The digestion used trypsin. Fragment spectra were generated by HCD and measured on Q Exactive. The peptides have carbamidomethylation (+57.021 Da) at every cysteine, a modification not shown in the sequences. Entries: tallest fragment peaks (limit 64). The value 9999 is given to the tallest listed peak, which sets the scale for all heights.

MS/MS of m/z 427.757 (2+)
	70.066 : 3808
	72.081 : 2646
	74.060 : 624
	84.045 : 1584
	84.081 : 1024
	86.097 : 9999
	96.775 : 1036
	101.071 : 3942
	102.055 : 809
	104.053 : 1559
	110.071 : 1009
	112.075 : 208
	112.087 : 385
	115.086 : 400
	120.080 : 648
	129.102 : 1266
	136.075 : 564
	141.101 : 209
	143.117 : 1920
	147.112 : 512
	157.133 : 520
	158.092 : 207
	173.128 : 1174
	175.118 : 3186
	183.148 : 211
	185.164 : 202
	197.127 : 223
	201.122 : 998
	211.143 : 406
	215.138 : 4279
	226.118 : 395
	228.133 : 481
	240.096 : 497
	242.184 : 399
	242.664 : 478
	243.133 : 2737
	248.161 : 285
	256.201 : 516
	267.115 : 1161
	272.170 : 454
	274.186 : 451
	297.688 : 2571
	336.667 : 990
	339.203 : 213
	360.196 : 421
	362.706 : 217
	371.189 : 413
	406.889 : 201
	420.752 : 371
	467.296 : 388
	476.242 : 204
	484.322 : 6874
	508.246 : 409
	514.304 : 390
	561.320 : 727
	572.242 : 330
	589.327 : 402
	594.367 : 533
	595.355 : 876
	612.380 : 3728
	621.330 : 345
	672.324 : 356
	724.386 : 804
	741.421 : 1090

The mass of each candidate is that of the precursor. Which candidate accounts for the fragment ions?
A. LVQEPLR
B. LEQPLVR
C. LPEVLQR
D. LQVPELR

Choice B, LEQPLVR. Matching b and y ions: 3 for A, 8 for B, 3 for C and 3 for D.

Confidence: 99%
Fragment assignments: [(175.118, "y1"), (274.186, "y2"), (484.322, "y4"), (242.664, "y4^2+"), (612.380, "y5"), (741.421, "y6"), (243.133, "b2"), (371.189, "b3"), (158.092, "y1-NH3"), (467.296, "y4-NH3"), (595.355, "y5-NH3"), (362.706, "y6-NH3^2+"), (215.138, "a2"), (183.148, "int PL-CO"), (211.143, "int PL"), (226.118, "int QP"), (339.203, "int QPL"), (70.066, "imm(P)"), (72.081, "imm(V)"), (84.045, "imm(E-H2O)"), (86.097, "imm(L/I)"), (101.071, "imm(Q)"), (102.055, "imm(E)"), (112.087, "imm(R-NH3)")]